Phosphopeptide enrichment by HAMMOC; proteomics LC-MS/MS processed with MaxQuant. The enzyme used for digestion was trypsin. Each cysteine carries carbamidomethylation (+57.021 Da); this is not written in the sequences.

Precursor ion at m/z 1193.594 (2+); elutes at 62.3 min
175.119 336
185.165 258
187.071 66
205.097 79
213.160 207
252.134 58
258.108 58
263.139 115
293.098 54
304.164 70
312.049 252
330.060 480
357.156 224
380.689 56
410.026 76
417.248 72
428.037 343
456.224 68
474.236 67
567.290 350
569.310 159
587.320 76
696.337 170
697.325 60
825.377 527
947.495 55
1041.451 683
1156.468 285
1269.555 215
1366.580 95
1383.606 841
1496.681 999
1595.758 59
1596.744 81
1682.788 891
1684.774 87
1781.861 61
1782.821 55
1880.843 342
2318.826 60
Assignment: VIFGSTVSVLNLDTDEEQTYR
Match confidence: 0.99
Calculated monoisotopic mass: 2385.1700 Da
Bonds covered: 14 of 20
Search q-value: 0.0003
Peak assignments:
175.119,y1
567.290,y4
696.337,y5
825.377,y6
1041.451,y8
1156.468,y9
1269.555,y10
1383.606,y11
1496.681,y12
1595.758,y13
1682.788,y14
1781.861,y15
213.160,b2
417.248,b4
1366.580,y11-NH3
587.320,b6-H2O
185.165,a2
205.097,internal FG
258.108,internal EQ